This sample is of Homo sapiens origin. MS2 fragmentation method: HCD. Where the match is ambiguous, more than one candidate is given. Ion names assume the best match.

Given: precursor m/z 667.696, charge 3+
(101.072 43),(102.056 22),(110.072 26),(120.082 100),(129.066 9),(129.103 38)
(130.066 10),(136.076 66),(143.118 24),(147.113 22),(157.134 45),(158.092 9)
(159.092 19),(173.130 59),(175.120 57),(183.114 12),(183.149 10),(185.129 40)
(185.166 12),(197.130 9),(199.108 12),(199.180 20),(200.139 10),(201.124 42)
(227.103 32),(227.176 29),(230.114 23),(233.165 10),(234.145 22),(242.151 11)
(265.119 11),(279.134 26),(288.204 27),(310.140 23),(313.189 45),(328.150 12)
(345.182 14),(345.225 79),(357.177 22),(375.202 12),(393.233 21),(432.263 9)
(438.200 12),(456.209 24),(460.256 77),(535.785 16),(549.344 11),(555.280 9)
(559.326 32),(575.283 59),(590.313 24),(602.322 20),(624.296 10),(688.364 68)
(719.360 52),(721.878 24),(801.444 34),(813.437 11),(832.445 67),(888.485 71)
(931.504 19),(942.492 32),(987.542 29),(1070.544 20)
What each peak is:
| m/z | ion |
|---|---|
| 175.120 | y1 |
| 288.204 | y2 |
| 345.225 | y3 |
| 575.283 | y5 |
| 688.364 | y6 |
| 801.444 | y7 |
| 888.485 | y8 |
| 987.542 | y9 |
| 721.878 | y13++ |
| 185.129 | b2 |
| 313.189 | b3 |
| 460.256 | b4 |
| 559.326 | b5 |
| 158.092 | y1-NH3 |
| 157.134 | a2 |
| 432.263 | a4 |
| 173.130 | internal SL-CO |
| 183.114 | internal SL-H2O |
| 197.130 | internal VP |
| 199.108 | internal PE-CO |
| 199.180 | internal LL-CO |
| 201.124 | internal SL |
| 227.103 | internal PE |
| 227.176 | internal LL |
| 230.114 | internal TQ |
| 242.151 | internal LQ |
| 310.140 | internal PET-H2O |
| 328.150 | internal PET |
| 375.202 | internal QFV |
| 456.209 | internal PETQ |
| 555.280 | internal PETQV |
| 101.072 | imm(Q) |
| 102.056 | imm(E) |
| 120.082 | imm(F) |
Proposed peptides:
- ALQFVPETQVSLLDN(+0.98)GLR - confident, 99%
Modifications: deamidation on N15; Chemical formula: C89H145N23O29; Share of listed intensity explained: 64%; Bonds covered: 12 of 17; Source protein: Cytochrome b-c1 complex subunit 1, mitochondrial (UQCRC1, P31930); Location: 41-58; Neutral mass: 2000.066 Da; Residues the ladder does not order: A1-L2, P6-Q9, D14-N15